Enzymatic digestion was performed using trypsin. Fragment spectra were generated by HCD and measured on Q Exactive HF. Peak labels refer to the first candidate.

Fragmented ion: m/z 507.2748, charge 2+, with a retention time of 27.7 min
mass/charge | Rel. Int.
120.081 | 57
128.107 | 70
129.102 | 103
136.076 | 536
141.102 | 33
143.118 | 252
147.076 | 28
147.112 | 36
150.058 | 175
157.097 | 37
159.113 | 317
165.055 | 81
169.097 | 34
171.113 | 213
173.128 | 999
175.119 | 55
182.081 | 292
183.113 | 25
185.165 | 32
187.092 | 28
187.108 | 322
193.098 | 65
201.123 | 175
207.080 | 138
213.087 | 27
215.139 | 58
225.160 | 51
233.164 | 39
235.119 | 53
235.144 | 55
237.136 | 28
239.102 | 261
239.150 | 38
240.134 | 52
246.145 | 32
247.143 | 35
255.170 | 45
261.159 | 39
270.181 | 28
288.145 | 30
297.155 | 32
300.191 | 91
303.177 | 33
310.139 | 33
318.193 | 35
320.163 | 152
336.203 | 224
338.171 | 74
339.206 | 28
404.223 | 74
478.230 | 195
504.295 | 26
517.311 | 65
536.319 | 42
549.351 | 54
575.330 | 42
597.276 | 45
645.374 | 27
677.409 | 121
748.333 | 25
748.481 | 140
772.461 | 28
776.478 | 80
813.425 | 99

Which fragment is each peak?
y1: 182.08
y2: 239.10
y3: 310.14
y5: 478.23
y8: 813.43
b2: 201.12
b3: 300.19
b5: 536.32
b2-H2O: 183.11
a2: 173.13
internal PA-CO: 141.10
internal PA: 169.10
internal HP: 235.12
internal VH: 237.14
internal PAA: 240.13
internal PAAG: 297.16
internal VVH: 336.20
immonium Y: 136.08

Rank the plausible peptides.
SIVVHPAAGY, probability 99%

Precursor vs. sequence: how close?
The error is +0.9 ppm relative to the theoretical m/z of 507.2744.

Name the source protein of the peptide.
Low-density lipoprotein receptor-related protein 2 (Lrp2, A2ARV4), residues 829 to 838.

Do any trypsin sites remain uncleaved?
No site was missed.

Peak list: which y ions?
y1, y2, y3, y5 and y8.